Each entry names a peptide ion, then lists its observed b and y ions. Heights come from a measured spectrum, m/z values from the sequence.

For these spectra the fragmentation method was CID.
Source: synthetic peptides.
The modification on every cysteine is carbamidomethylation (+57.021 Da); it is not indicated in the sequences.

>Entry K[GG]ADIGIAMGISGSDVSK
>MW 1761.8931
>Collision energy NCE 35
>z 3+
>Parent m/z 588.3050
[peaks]
- 980.47 ... 0.05 "y(10)+"
- 971.50 ... 0.20 "b(9)+"
- 914.48 ... 0.09 "b(8)+"
- 849.43 ... 0.32 "y(9)+"
- 808.90 ... 0.29 "b(16)++"
- 792.41 ... 0.23 "y(8)+"
- 783.44 ... 0.30 "b(7)+"
- 765.39 ... 0.60 "b(15)++"
- 760.88 ... 0.11 "y(16)++"
- 725.37 ... 0.04 "y(15)++"
- 715.85 ... 0.12 "b(14)++"
- 712.40 ... 0.22 "b(6)+"
- 679.33 ... 1.00 "y(7)+"
- 667.85 ... 0.05 "y(14)++"
- 658.34 ... 0.25 "b(13)++"
- 614.82 ... 0.26 "b(12)++"
- 611.31 ... 0.03 "y(13)++"
- 599.31 ... 0.05 "b(5)+"
- 592.29 ... 0.02 "y(6)+"
- 542.29 ... 0.89 "b(4)+"
- 535.27 ... 0.39 "y(5)+"
- 526.26 ... 0.15 "y(11)++"
- 490.74 ... 0.29 "y(10)++"
- 486.25 ... 0.30 "b(9)++"
- 457.74 ... 0.42 "b(8)++"
- 448.24 ... 0.28 "y(4)+"
- 429.21 ... 0.07 "b(3)+"
- 425.22 ... 0.09 "y(9)++"
- 396.71 ... 0.06 "y(8)++"
- 392.22 ... 0.14 "b(7)++"
- 356.70 ... 0.09 "b(6)++"
- 340.17 ... 0.05 "y(7)++"
- 333.21 ... 0.11 "y(3)+"
- 314.18 ... 0.04 "b(2)+"
- 300.16 ... 0.03 "b(5)++"
- 296.65 ... 0.02 "y(6)++"
- 268.14 ... 0.02 "y(5)++"
- 234.14 ... 0.15 "y(2)+"
- 215.11 ... 0.03 "b(3)++"

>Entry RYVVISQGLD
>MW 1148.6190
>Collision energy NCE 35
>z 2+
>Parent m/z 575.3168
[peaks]
- 1016.59 ... 0.02 "b(9)+"
- 903.50 ... 0.36 "b(8)+"
- 846.48 ... 0.23 "b(7)+"
- 731.39 ... 0.09 "y(7)+"
- 718.42 ... 0.16 "b(6)+"
- 632.33 ... 0.34 "y(6)+"
- 631.39 ... 0.70 "b(5)+"
- 519.24 ... 0.56 "y(5)+"
- 518.31 ... 0.22 "b(4)+"
- 508.80 ... 1.00 "b(9)++"
- 452.26 ... 0.37 "b(8)++"
- 432.21 ... 0.08 "y(4)+"
- 423.75 ... 0.11 "b(7)++"
- 419.24 ... 0.08 "b(3)+"
- 359.72 ... 0.02 "b(6)++"
- 304.15 ... 0.05 "y(3)+"
- 247.13 ... 0.03 "y(2)+"

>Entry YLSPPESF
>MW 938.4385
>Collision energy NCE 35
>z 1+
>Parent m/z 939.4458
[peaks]
- 774.37 ... 0.23 "b(7)+"
- 687.33 ... 0.06 "b(6)+"
- 663.30 ... 0.39 "y(6)+"
- 576.27 ... 1.00 "y(5)+"
- 558.29 ... 0.03 "b(5)+"
- 479.21 ... 0.07 "y(4)+"
- 461.24 ... 0.02 "b(4)+"

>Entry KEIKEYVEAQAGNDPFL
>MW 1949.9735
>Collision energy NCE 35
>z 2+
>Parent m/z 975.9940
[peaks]
- 1822.89 ... 0.06 "y(16)+"
- 1580.76 ... 0.06 "y(14)+"
- 1575.76 ... 1.00 "b(14)+"
- 1460.74 ... 0.12 "b(13)+"
- 1452.66 ... 0.06 "y(13)+"
- 1346.70 ... 0.06 "b(12)+"
- 1323.62 ... 0.09 "y(12)+"
- 1289.67 ... 0.21 "b(11)+"
- 1218.64 ... 0.30 "b(10)+"
- 1160.56 ... 0.06 "y(11)+"
- 1090.58 ... 0.24 "b(9)+"
- 1061.49 ... 0.12 "y(10)+"
- 1019.54 ... 0.30 "b(8)+"
- 932.45 ... 0.42 "y(9)+"
- 911.95 ... 0.91 "y(16)++"
- 910.45 ... 0.85 "b(16)++"
- 890.50 ... 0.64 "b(7)+"
- 861.41 ... 0.39 "y(8)+"
- 847.43 ... 0.15 "y(15)++"
- 836.91 ... 0.09 "b(15)++"
- 791.43 ... 0.18 "b(6)+"
- 788.39 ... 0.61 "b(14)++"
- 733.35 ... 0.39 "y(7)+"
- 673.85 ... 0.06 "b(12)++"
- 662.31 ... 0.09 "y(6)+"
- 645.34 ... 0.30 "b(11)++"
- 628.37 ... 0.18 "b(5)+"
- 609.82 ... 0.09 "b(10)++"
- 605.29 ... 0.18 "y(5)+"
- 545.79 ... 0.06 "b(9)++"
- 499.32 ... 0.09 "b(4)+"
- 491.25 ... 0.09 "y(4)+"
- 376.22 ... 0.39 "y(3)+"
- 371.23 ... 0.09 "b(3)+"

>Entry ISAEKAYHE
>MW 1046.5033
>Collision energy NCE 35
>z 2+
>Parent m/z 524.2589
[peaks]
- 934.43 ... 0.11 "y(8)+"
- 900.46 ... 0.07 "b(8)+"
- 847.39 ... 0.29 "y(7)+"
- 776.36 ... 0.12 "y(6)+"
- 763.40 ... 0.16 "b(7)+"
- 647.31 ... 0.15 "y(5)+"
- 600.34 ... 0.04 "b(6)+"
- 519.22 ... 0.03 "y(4)+"
- 467.72 ... 1.00 "y(8)++"
- 450.73 ... 0.67 "b(8)++"
- 448.18 ... 0.12 "y(3)+"
- 424.20 ... 0.35 "y(7)++"
- 401.20 ... 0.06 "b(4)+"
- 324.16 ... 0.99 "y(5)++"
- 300.67 ... 0.04 "b(6)++"
- 285.12 ... 0.09 "y(2)+"
- 201.12 ... 0.09 "b(2)+"

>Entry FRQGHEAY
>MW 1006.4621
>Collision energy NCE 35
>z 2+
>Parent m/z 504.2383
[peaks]
- 826.40 ... 0.01 "b(7)+"
- 755.36 ... 0.07 "b(6)+"
- 704.30 ... 0.02 "y(6)+"
- 626.32 ... 0.11 "b(5)+"
- 489.26 ... 0.02 "b(4)+"
- 413.70 ... 1.00 "b(7)++"
- 382.16 ... 0.01 "y(3)+"
- 378.18 ... 0.35 "b(6)++"
- 313.66 ... 0.06 "b(5)++"
- 304.18 ... 0.03 "b(2)+"
- 253.12 ... 0.04 "y(2)+"
- 182.08 ... 0.06 "y(1)+"

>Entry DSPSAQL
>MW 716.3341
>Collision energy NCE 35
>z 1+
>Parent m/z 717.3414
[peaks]
- 602.31 ... 0.02 "y(6)+"
- 586.25 ... 0.42 "b(6)+"
- 515.28 ... 1.00 "y(5)+"
- 458.19 ... 0.11 "b(5)+"
- 331.20 ... 0.02 "y(3)+"
- 260.16 ... 0.07 "y(2)+"

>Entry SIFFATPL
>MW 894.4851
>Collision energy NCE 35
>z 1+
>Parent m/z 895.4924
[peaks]
- 808.46 ... 0.02 "y(7)+"
- 764.40 ... 0.05 "b(7)+"
- 695.38 ... 0.07 "y(6)+"
- 667.34 ... 1.00 "b(6)+"
- 566.30 ... 0.08 "b(5)+"
- 548.31 ... 0.17 "y(5)+"
- 495.26 ... 0.02 "b(4)+"
- 348.19 ... 0.01 "b(3)+"
- 330.20 ... 0.06 "y(3)+"

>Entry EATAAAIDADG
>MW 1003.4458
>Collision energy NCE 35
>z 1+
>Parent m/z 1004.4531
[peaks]
- 929.42 ... 1.00 "b(10)+"
- 814.39 ... 0.46 "b(9)+"
- 743.36 ... 0.33 "b(8)+"
- 703.33 ... 0.05 "y(8)+"
- 632.29 ... 0.09 "y(7)+"
- 628.33 ... 0.40 "b(7)+"
- 561.25 ... 0.06 "y(6)+"
- 515.25 ... 0.16 "b(6)+"
- 490.21 ... 0.03 "y(5)+"
- 444.21 ... 0.04 "b(5)+"
- 377.13 ... 0.01 "y(4)+"
- 302.13 ... 0.01 "b(3)+"

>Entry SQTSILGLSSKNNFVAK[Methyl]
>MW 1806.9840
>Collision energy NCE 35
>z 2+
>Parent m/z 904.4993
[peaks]
- 1647.87 ... 0.05 "b(16)+"
- 1592.90 ... 0.02 "y(15)+"
- 1576.83 ... 0.05 "b(15)+"
- 1491.85 ... 0.04 "y(14)+"
- 1477.76 ... 0.02 "b(14)+"
- 1404.82 ... 0.04 "y(13)+"
- 1330.70 ... 0.03 "b(13)+"
- 1291.74 ... 0.55 "y(12)+"
- 1216.65 ... 0.02 "b(12)+"
- 1178.65 ... 1.00 "y(11)+"
- 1121.63 ... 0.21 "y(10)+"
- 1102.61 ... 0.02 "b(11)+"
- 1008.55 ... 0.67 "y(9)+"
- 974.52 ... 0.01 "b(10)+"
- 921.52 ... 0.24 "y(8)+"
- 887.48 ... 0.06 "b(9)+"
- 860.98 ... 0.02 "y(16)++"
- 834.48 ... 0.12 "y(7)+"
- 800.45 ... 0.04 "b(8)+"
- 796.95 ... 0.24 "y(15)++"
- 788.92 ... 0.04 "b(15)++"
- 746.43 ... 0.12 "y(14)++"
- 739.39 ... 0.01 "b(14)++"
- 706.39 ... 0.17 "y(6)+"
- 702.91 ... 0.08 "y(13)++"
- 687.37 ... 0.03 "b(7)+"
- 646.37 ... 0.12 "y(12)++"
- 630.35 ... 0.03 "b(6)+"
- 592.35 ... 0.03 "y(5)+"
- 589.83 ... 0.03 "y(11)++"
- 517.26 ... 0.03 "b(5)+"
- 504.78 ... 0.01 "y(9)++"
- 478.30 ... 0.02 "y(4)+"
- 331.23 ... 0.02 "y(3)+"
- 317.15 ... 0.01 "b(3)+"

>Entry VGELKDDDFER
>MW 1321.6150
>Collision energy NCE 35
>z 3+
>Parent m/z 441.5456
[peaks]
- 612.28 ... 1.00 "y(10)++"
- 583.77 ... 0.15 "y(9)++"
- 574.76 ... 0.10 "b(10)++"
- 566.26 ... 0.02 "y(4)+"
- 519.25 ... 0.10 "y(8)++"
- 462.71 ... 0.03 "y(7)++"
- 451.23 ... 0.04 "y(3)+"
- 399.22 ... 0.01 "b(4)+"
- 379.19 ... 0.02 "b(7)++"
- 304.16 ... 0.02 "y(2)+"
- 286.14 ... 0.02 "b(3)+"
- 157.10 ... 0.03 "b(2)+"